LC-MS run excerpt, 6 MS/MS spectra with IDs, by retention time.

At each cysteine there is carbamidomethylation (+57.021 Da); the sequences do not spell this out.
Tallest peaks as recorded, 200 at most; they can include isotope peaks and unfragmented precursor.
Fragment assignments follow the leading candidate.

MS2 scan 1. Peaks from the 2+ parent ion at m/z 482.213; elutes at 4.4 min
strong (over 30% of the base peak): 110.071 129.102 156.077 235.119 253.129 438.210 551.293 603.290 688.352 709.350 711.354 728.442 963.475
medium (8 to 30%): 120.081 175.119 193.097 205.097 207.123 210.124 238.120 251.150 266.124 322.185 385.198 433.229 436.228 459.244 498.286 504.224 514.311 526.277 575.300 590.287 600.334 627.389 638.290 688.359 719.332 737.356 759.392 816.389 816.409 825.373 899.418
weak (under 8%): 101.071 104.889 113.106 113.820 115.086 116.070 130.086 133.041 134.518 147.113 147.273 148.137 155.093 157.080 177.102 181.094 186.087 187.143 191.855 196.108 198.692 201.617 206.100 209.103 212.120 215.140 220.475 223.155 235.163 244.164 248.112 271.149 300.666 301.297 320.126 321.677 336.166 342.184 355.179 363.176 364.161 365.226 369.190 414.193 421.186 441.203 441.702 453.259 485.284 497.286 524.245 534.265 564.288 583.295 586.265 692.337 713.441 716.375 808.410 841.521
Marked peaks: 110.071 (imm(H)), 120.081 (imm(F)), 175.119 (y1+), 322.185 (y2+), 459.244 (y3+), 590.287 (y4+), 719.332 (y5+), 816.389 (y6+)
Possible identities:
#1 M[Oxidation]PEMHFR: fairly high
Modified residues: oxidation on M1 | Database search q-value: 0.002

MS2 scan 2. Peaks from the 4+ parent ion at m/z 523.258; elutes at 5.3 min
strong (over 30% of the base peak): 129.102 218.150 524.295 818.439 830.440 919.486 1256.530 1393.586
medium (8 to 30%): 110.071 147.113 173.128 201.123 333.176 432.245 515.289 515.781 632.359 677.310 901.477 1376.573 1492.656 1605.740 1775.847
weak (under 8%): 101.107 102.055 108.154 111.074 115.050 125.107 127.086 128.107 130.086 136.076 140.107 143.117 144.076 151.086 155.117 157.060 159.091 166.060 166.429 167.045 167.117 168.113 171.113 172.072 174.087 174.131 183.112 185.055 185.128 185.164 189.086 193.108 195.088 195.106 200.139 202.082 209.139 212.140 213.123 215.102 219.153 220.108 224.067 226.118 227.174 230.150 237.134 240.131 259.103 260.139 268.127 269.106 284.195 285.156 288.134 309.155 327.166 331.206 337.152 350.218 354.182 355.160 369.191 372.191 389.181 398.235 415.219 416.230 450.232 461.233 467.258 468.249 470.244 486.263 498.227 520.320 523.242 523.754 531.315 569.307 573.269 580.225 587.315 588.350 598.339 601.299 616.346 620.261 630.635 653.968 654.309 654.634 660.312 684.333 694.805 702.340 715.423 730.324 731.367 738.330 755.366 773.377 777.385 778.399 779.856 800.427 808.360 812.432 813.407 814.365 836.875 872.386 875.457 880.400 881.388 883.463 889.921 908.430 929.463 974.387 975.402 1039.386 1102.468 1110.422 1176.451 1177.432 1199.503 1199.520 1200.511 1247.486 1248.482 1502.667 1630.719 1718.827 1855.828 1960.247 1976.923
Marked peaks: 101.107 (imm(K)), 102.055 (imm(E)), 110.071 (imm(H)), 111.074 (imm(H) isotope), 129.102 (y1-H2O+), 130.086 (y1-NH3+), 143.117 (int GL-CO), 144.076 (int NG-CO), 147.113 (y1+), 171.113 (int GL), 172.072 (int NG), 173.128 (a2+), 174.087 (int SN-CO), 174.131 (a2+ isotope), 183.112 (b2-H2O+), 195.088 (int HG), 200.139 (y2-H2O+), 201.123 (b2+), 202.082 (int SN), 209.139 (int VH-CO), 218.150 (y2+), 219.153 (y2+ isotope), 226.118 (int PQ), 227.174 (int LL), 237.134 (int VH), 259.103 (int SNG), 284.195 (int GLL), 285.156 (int NGL), 350.218 (int LVH), 355.160 (b4-NH3+), 372.191 (b4+), 461.233 (y4+), 467.258 (b5-H2O+), 468.249 (b5-NH3+), 486.263 (b10-NH3++), 498.227 (y13+++), 620.261 (y11-NH3++), 630.635 (y17+++), 677.310 (y6+), 814.365 (y7+), 1199.503 (y10+), 1200.511 (y10+ isotope), 1256.530 (y11+), 1376.573 (y12-NH3+), 1393.586 (y12+), 1492.656 (y13+), 1605.740 (y14+), 1718.827 (y15+), 1775.847 (y16+), 1855.828 (b17-NH3+), 1976.923 (y18+)
Possible identities:
#1 LSNGLLVHGPQCHSENEAK: high
Modified residues: only the fixed ones | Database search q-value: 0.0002

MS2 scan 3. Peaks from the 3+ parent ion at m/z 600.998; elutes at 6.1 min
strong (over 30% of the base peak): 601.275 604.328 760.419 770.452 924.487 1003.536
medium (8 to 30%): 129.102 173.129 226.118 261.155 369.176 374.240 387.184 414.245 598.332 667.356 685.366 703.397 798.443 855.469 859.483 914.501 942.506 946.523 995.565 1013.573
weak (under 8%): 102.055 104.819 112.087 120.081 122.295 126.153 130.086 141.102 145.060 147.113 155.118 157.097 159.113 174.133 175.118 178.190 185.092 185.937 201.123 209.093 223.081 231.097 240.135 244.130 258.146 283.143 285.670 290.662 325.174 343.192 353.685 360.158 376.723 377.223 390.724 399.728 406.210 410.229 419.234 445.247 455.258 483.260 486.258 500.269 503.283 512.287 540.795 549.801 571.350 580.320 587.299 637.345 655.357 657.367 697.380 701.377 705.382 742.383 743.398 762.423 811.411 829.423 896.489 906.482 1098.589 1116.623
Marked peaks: 102.055 (imm(E)), 112.087 (imm(R-NH3)), 129.102 (y1-H2O+), 130.086 (y1-NH3+), 145.060 (int GS), 147.113 (y1+), 157.097 (int VG), 173.129 (int SL-CO), 174.133 (int SL-CO isotope), 185.092 (int PS), 201.123 (int SL), 231.097 (int TE), 240.135 (int KE-H2O), 244.130 (y2-NH3+), 258.146 (int KE), 261.155 (y2+), 290.662 (b5-H2O++), 374.240 (y3+), 387.184 (int GVTE), 390.724 (b7-H2O++), 399.728 (b7++), 414.245 (b3+), 419.234 (b8-H2O++), 486.258 (y4-NH3+), 503.283 (y4+), 512.287 (b10-H2O++), 540.795 (b11-H2O++), 549.801 (b11++), 580.320 (b5-H2O+), 587.299 (y5-NH3+), 598.332 (b5+), 604.328 (y5+), 637.345 (y13-NH3++), 657.367 (a6+), 667.356 (b6-H2O+), 685.366 (b6+), 703.397 (y6+), 705.382 (b14-H2O++), 743.398 (y7-NH3+), 760.419 (y7+), 770.452 (a7+), 798.443 (b7+), 855.469 (b8+), 859.483 (y8+), 914.501 (a9+), 924.487 (b9-H2O+), 942.506 (b9+), 946.523 (y9+), 1003.536 (y10+), 1098.589 (b11+), 1116.623 (y11+)
Possible identities:
#1 RKEPSSLGSVGVTEINK: high
Modified residues: none | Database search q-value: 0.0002

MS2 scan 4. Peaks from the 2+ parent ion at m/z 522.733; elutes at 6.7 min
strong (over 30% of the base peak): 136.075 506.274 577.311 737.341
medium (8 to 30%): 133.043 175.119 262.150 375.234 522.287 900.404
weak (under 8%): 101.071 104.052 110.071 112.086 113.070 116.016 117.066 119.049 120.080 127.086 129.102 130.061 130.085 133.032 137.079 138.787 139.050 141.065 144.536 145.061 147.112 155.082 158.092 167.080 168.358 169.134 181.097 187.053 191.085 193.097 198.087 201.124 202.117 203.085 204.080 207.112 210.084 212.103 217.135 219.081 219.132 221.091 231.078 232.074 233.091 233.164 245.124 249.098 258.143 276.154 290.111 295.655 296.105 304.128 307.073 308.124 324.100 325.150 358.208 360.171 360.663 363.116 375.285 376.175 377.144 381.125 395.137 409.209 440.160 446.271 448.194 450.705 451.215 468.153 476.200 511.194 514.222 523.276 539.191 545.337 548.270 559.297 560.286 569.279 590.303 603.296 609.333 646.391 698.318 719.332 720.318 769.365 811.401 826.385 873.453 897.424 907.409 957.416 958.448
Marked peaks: 104.052 (imm(M)), 112.086 (imm(R-NH3)), 117.066 (a2+), 133.043 (imm(C(cam))), 136.075 (imm(Y)), 137.079 (imm(Y) isotope), 145.061 (b2+), 158.092 (y1-NH3+), 175.119 (y1+), 193.097 (int GY-CO), 201.124 (int IS), 203.085 (int AM), 204.080 (int CA-CO), 221.091 (int GY), 232.074 (int CA), 245.124 (y2-NH3+), 262.150 (y2+), 290.111 (b3-H2O+), 296.105 (int YC-CO), 308.124 (b3+), 324.100 (int YC), 358.208 (y3-NH3+), 360.171 (y6-H2O++), 360.663 (y6-NH3++), 363.116 (int CAM), 375.234 (y3+), 381.125 (int GYC), 395.137 (int YCA), 440.160 (a4+), 450.705 (y7++), 468.153 (b4+), 476.200 (int CAMI), 506.274 (y4+), 511.194 (a5+), 514.222 (p-NH3++), 539.191 (b5+), 559.297 (y5-H2O+), 560.286 (y5-NH3+), 577.311 (y5+), 719.332 (y6-H2O+), 720.318 (y6-NH3+), 737.341 (y6+), 900.404 (y7+)
Possible identities:
#1 SGYCAMISR: high
Modified residues: only the fixed ones | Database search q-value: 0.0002

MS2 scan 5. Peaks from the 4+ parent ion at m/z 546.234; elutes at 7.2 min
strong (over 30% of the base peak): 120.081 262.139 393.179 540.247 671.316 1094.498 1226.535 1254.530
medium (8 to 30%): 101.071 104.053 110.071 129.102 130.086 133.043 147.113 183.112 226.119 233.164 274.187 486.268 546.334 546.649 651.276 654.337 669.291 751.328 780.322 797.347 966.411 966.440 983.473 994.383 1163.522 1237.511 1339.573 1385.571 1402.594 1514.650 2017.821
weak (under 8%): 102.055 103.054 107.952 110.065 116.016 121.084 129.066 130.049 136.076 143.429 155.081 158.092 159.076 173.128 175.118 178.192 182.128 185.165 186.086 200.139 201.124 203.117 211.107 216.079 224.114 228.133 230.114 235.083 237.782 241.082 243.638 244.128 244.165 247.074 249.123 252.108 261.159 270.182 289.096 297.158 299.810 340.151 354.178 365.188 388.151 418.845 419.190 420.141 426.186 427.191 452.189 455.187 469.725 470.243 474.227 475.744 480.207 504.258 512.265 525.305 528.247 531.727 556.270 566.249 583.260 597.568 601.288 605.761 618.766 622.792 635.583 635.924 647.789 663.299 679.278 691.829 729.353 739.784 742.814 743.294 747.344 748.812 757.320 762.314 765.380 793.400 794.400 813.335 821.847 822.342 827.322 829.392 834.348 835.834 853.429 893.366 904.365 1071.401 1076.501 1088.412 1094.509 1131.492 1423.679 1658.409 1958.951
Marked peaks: 101.071 (imm(Q)), 102.055 (imm(E)), 104.053 (imm(M)), 110.071 (imm(H)), 120.081 (imm(F)), 121.084 (imm(F) isotope), 129.102 (y1-H2O+), 130.086 (y1-NH3+), 133.043 (imm(C(cam))), 147.113 (y1+), 200.139 (int LN-CO), 224.114 (int NH-CO), 228.133 (int LN), 233.164 (a2+), 244.128 (y2-H2O+), 247.074 (int MD), 252.108 (int NH), 261.159 (b2+), 262.139 (y2+), 289.096 (int QC), 393.179 (y3+), 418.845 (b10+++), 455.187 (int HSTE), 512.265 (b4+), 540.247 (y4+), 618.766 (b10-H2O++), 651.276 (y5-H2O+), 669.291 (y5+), 679.278 (b16+++), 748.812 (b12-NH3++), 757.320 (b12++), 780.322 (y6-NH3+), 797.347 (y6+), 813.335 (b13-NH3++), 821.847 (b13++), 822.342 (b13++ isotope), 827.322 (y13-NH3++), 829.392 (b7+), 835.834 (y13++), 904.365 (y14++), 966.440 (b8+), 1071.401 (y8-NH3+), 1076.501 (b9-H2O+), 1088.412 (y8+), 1094.498 (b9+), 1226.535 (a10+), 1237.511 (b10-NH3+), 1254.530 (b10+), 1385.571 (b11+)
Possible identities:
#1 FLNHSTEHQCMQEFMDK: high
Modified residues: only the fixed ones | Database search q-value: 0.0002

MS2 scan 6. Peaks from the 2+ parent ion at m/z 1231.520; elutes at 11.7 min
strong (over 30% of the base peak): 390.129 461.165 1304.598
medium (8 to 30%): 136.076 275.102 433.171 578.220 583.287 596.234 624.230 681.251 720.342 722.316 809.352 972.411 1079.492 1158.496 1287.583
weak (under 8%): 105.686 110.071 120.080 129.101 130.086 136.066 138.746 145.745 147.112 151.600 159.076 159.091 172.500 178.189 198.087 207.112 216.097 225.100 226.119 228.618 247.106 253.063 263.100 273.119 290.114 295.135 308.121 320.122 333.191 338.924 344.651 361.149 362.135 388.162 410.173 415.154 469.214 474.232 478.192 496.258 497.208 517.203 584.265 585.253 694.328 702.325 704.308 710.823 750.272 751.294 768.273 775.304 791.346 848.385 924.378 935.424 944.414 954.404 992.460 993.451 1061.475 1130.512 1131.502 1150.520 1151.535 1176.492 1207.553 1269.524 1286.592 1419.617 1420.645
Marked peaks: 110.071 (imm(H)), 120.080 (imm(F)), 129.101 (y1-H2O+), 130.086 (y1-NH3+), 136.076 (imm(Y)), 147.112 (y1+), 159.076 (int SA), 159.091 (imm(W)), 198.087 (int SQ-H2O), 216.097 (int SQ), 225.100 (int HS), 226.119 (int PGA), 247.106 (a2+), 263.100 (int FD), 273.119 (int GSQ), 275.102 (b2+), 290.114 (int YGS-H2O), 308.121 (int YGS), 320.122 (int GFD), 333.191 (y2+), 362.135 (a3+), 388.162 (int HSY), 390.129 (b3+), 433.171 (a4+), 461.165 (b4+), 496.258 (y3+), 583.287 (y4+), 596.234 (a5+), 624.230 (b5+), 681.251 (b6+), 702.325 (y5-H2O+), 720.342 (y5+), 750.272 (b7-H2O+), 768.273 (b7+), 935.424 (y7+), 992.460 (y8+), 1061.475 (y9-H2O+), 1079.492 (y9+), 1150.520 (y10+), 1207.553 (y11+), 1286.592 (y12-H2O+), 1287.583 (y12-NH3+), 1304.598 (y12+), 1419.617 (y13+)
Possible identities:
#1 [Gln->pyro-Glu]-QYDAYGSAGFDPGASGSQHSYWK: high
Modified residues: cyclisation to pyroglutamate on the N-terminus | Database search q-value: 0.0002

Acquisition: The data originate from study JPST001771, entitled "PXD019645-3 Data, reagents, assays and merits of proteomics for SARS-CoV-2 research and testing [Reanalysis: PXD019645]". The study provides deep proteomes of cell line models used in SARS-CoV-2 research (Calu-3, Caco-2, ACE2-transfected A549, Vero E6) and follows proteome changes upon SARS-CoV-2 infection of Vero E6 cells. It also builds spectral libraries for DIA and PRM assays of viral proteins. The sample: material: cells. The sample was digested using trypsin. Spectra were acquired on Orbitrap Fusion Lumos.